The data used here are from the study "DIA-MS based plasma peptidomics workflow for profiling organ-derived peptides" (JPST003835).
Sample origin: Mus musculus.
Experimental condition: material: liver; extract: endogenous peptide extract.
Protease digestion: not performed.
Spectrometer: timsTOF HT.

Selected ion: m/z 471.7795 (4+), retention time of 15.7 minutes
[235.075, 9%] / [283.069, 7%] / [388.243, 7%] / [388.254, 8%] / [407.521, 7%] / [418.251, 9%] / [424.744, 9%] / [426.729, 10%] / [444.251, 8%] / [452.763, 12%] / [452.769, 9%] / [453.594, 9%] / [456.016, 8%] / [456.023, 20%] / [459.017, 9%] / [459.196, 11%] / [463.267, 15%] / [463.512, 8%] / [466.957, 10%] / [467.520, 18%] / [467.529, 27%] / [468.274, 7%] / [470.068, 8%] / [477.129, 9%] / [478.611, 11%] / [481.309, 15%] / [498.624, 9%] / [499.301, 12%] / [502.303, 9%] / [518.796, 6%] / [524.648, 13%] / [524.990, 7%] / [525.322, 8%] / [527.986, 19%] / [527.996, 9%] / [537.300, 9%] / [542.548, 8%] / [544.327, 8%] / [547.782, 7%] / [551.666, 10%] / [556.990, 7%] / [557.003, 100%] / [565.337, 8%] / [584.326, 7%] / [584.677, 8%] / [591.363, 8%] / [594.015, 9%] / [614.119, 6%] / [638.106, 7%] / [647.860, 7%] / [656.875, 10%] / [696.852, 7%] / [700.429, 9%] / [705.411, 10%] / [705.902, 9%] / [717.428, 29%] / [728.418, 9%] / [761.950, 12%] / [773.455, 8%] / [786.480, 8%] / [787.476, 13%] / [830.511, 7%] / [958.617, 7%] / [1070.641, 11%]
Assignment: NTPMVRINKISKNAGLK (good, 90%)
Mass error: +6.0 ppm; Intensity explained: 29%; Cleavages seen: 7 of 16; From protein: Cystathionine beta-synthase (Cbs, Q91WT9); Protein's organism: Mus musculus; Order not fixed by the main ion series: N1-T2, M4-N8, S11-K12, A14-K17
Labelled peaks:
[235.075, 9%] [?] / [283.069, 7%] [?] / [388.243, 7%] [?] / [388.254, 8%] [y4] / [407.521, 7%] [?] / [418.251, 9%] [?] / [424.744, 9%] [?] / [426.729, 10%] [?] / [444.251, 8%] [?] / [452.763, 12%] [?] / [452.769, 9%] [?] / [453.594, 9%] [?] / [456.016, 8%] [?] / [456.023, 20%] [?] / [459.017, 9%] [?] / [459.196, 11%] [?] / [463.267, 15%] [?] / [463.512, 8%] [?] / [466.957, 10%] [?] / [467.520, 18%] [prec-NH3(4+)] / [467.529, 27%] [?] / [468.274, 7%] [?] / [470.068, 8%] [?] / [477.129, 9%] [?] / [478.611, 11%] [?] / [481.309, 15%] [?] / [498.624, 9%] [?] / [499.301, 12%] [?] / [502.303, 9%] [y5] / [518.796, 6%] [b9-H2O(2+)] / [524.648, 13%] [y14(3+)] / [524.990, 7%] [?] / [525.322, 8%] [?] / [527.986, 19%] [?] / [527.996, 9%] [?] / [537.300, 9%] [?] / [542.548, 8%] [?] / [544.327, 8%] [?] / [547.782, 7%] [?] / [551.666, 10%] [?] / [556.990, 7%] [?] / [557.003, 100%] [y15(3+)] / [565.337, 8%] [?] / [584.326, 7%] [b10(2+)] / [584.677, 8%] [?] / [591.363, 8%] [?] / [594.015, 9%] [?] / [614.119, 6%] [?] / [638.106, 7%] [?] / [647.860, 7%] [?] / [656.875, 10%] [?] / [696.852, 7%] [?] / [700.429, 9%] [?] / [705.411, 10%] [?] / [705.902, 9%] [?] / [717.428, 29%] [y7] / [728.418, 9%] [?] / [761.950, 12%] [?] / [773.455, 8%] [?] / [786.480, 8%] [y14(2+)] / [787.476, 13%] [?] / [830.511, 7%] [y8] / [958.617, 7%] [y9] / [1070.641, 11%] [?]